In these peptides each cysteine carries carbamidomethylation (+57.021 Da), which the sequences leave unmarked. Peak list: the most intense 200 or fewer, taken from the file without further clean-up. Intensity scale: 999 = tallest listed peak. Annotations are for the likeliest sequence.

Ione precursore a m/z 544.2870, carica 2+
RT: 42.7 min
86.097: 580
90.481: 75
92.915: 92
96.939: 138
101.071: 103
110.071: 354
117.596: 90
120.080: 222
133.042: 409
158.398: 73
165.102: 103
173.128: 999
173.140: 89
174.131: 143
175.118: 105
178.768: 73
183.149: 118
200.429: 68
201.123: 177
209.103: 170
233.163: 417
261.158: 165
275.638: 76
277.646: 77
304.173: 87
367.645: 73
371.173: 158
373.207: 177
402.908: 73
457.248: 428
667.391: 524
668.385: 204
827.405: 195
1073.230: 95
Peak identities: 175.118 [y1+ +R] | 457.248 [y4+ +PQG] | 667.391 [y6+ +PI] | 827.405 [y7+ +C] | 261.158 [b2+ +IF] | 233.163 [a2+] | 371.173 [internal-CPI] | 86.097 [immonium L/I] | 101.071 [immonium Q] | 120.080 [immonium F] | 133.042 [immonium C(cam)]
Candidate: IFCPIPQGR
How sure: 99%
Molecular formula: C49H78N14O12S
Monoisotopic mass: 1086.5644 Da
Explained intensity: 48%
Backbone bonds with an ion: 4 of 8
Protein: Putative N-acetyltransferase (NITMOv2_0525, A0A0K2G7M0)
Measured neutral mass: 1086.559 Da

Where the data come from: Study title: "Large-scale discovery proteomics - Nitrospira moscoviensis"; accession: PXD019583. Derived from Nitrospira moscoviensis. Experimental condition: run type: fraction series; strain: M-1; genome: NZ_CP011801.1; material: cells; medium: NOB mineral salts medium with nitrite; setting: membrane bioreactor, steady state; extract: soluble protein fraction, high pH reversed-phase fractionated; fraction: high pH fraction 7. The peptides result from digestion with trypsin. Acquired on Q Exactive.